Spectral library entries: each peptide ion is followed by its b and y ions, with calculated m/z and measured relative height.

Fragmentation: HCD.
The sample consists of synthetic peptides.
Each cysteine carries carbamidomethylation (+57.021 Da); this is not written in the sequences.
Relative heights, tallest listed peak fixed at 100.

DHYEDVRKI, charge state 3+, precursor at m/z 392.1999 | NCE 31
132.102	15 = y1,
253.093	100 = b2,
258.187	56 = y4²⁺,
260.197	6 = y2,
416.156	32 = b3,
416.298	19 = y3,
515.366	22 = y4,
545.199	21 = b4,
630.393	19 = y5,
660.226	15 = b5,
759.436	15 = y6

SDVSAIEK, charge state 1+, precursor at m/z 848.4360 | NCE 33
147.113	27 = y1,
203.066	16 = b2,
276.155	59 = y2,
302.135	51 = b3,
389.167	39 = b4,
389.239	76 = y3,
460.204	100 = b5,
460.277	44 = y4,
547.309	50 = y5,
573.288	27 = b6,
646.377	41 = y6,
702.330	9 = b7

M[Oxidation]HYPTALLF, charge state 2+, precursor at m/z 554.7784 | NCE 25
166.086	29 = y1,
279.170	28 = y2,
285.102	3 = b2,
359.155	3 = b6²⁺,
415.697	28 = b7²⁺,
448.165	13 = b3,
472.239	9 = b8²⁺,
481.261	6 = y8²⁺,
646.265	2 = b5,
717.302	33 = b6,
830.387	100 = b7,
943.471	22 = b8

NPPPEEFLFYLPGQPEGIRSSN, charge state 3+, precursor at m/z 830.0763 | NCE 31
133.061	7 = y1,
136.074	55 = immonium Y,
212.103	3 = b2,
309.156	3 = b3,
430.217	27 = y8²⁺,
463.226	12 = y4,
571.283	64 = y11²⁺,
627.826	7 = y12²⁺,
633.331	14 = y6,
762.374	5 = y7,
811.362	10 = b7,
859.427	100 = y8,
924.446	24 = b8,
987.485	4 = y9,
1044.507	14 = y10,
1071.515	29 = b9,
1141.560	84 = y11,
1234.578	23 = b10,
1254.644	6 = y12,
1347.662	13 = b11,
1417.707	4 = y13

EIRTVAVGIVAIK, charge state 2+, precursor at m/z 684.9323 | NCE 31
147.113	67 = y1,
260.197	53 = y2,
331.234	44 = y3,
399.235	5 = b3,
413.743	25 = b8²⁺,
430.302	20 = y4,
470.285	73 = b9²⁺,
519.819	60 = b10²⁺,
555.338	30 = b11²⁺,
600.408	8 = y6,
620.411	72 = y12²⁺,
670.388	10 = b6,
769.457	15 = b7,
826.478	70 = b8,
939.562	93 = b9,
970.630	4 = y10,
1038.631	38 = b10,
1109.668	100 = b11,
1222.752	41 = b12

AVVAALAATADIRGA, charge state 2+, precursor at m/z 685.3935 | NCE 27
171.113	40 = b2,
270.181	30 = b3,
303.178	14 = y3,
341.218	43 = b4,
412.255	95 = b5,
416.262	27 = y4,
525.340	32 = b6,
531.289	12 = y5,
596.377	30 = b7,
602.326	34 = y6,
640.870	11 = b14²⁺,
667.414	23 = b8,
703.373	54 = y7,
774.410	83 = y8,
845.448	100 = y9,
958.532	46 = y10,
1029.569	29 = y11,
1100.606	20 = y12,
1199.674	12 = y13

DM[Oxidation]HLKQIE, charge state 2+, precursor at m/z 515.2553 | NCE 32
148.060	100 = y1,
261.145	82 = y2,
263.070	29 = b2,
321.157	9 = b5²⁺,
384.224	82 = y6²⁺,
385.187	84 = b6²⁺,
389.203	16 = y3,
400.129	71 = b3,
441.729	35 = b7²⁺,
457.742	25 = y7²⁺,
513.213	66 = b4,
517.298	58 = y4,
630.382	39 = y5,
641.308	72 = b5,
767.441	69 = y6,
769.366	93 = b6,
882.450	16 = b7

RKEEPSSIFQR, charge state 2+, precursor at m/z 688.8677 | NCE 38
175.119	92 = y1,
285.203	11 = b2,
303.178	7 = y2,
407.706	14 = b7²⁺,
414.246	20 = b3,
450.246	27 = y3,
464.248	3 = b8²⁺,
543.289	41 = b4,
563.330	5 = y4,
601.812	3 = b10²⁺,
610.817	7 = y10²⁺,
650.362	6 = y5,
727.373	5 = b6,
737.394	5 = y6,
814.405	26 = b7,
834.447	100 = y7,
927.489	23 = b8,
963.489	30 = y8,
1074.558	24 = b9,
1092.532	33 = y9,
1202.616	14 = b10,
1220.627	36 = y10

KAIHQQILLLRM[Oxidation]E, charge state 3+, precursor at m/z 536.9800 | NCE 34
148.060	81 = y1,
200.139	3 = b2,
225.645	7 = b4²⁺,
282.644	1 = y4²⁺,
289.674	34 = b5²⁺,
295.096	4 = y2,
313.223	6 = b3,
339.186	5 = y5²⁺,
353.703	100 = b6²⁺,
395.728	4 = y6²⁺,
410.245	60 = b7²⁺,
450.282	30 = b4,
451.197	20 = y3,
466.787	23 = b8²⁺,
523.329	5 = b9²⁺,
564.281	57 = y4,
578.341	16 = b5,
648.858	12 = y10²⁺,
677.365	75 = y5,
705.400	3 = y11²⁺,
706.399	31 = b6,
740.919	9 = y12²⁺,
790.449	64 = y6,
819.484	16 = b7,
903.533	13 = y7,
932.568	5 = b8,
1031.592	6 = y8,
1159.650	2 = y9